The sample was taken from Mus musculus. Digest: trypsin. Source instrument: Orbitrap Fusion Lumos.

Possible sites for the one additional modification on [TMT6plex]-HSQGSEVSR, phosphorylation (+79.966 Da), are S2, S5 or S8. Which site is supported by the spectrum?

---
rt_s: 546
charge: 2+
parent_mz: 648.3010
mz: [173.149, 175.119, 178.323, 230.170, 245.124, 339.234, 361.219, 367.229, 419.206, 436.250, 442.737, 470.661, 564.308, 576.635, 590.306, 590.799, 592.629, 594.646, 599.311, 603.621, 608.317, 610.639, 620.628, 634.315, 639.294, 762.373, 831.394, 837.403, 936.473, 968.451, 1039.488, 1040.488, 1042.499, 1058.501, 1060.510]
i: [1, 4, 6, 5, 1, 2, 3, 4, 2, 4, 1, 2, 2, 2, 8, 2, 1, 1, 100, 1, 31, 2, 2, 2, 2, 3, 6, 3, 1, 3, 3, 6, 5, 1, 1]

S2 accounts for y6 at 634.315 and y7 at 762.373, which S5 cannot do. S2 fits y3 at 361.219, y6 at 634.315 and y7 at 762.373; the alternative, S8, fails to. The modification resides on S2; written in full, [TMT6plex]-HS[Phospho]QGSEVSR.

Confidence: 99%
Peaks accounted for:
175.12 y1
230.17 cleaved tag
245.12 y2-NH3
339.23 a1
361.22 y3
367.23 b1
419.21 b6-H3PO4^2
436.25 b2-H3PO4
564.31 b3-H3PO4
599.31 precursor-H3PO4^2
634.32 y6
639.29 precursor-H2O^2
762.37 y7
831.39 y8-H3PO4
837.40 b6-H3PO4
936.47 b7-H3PO4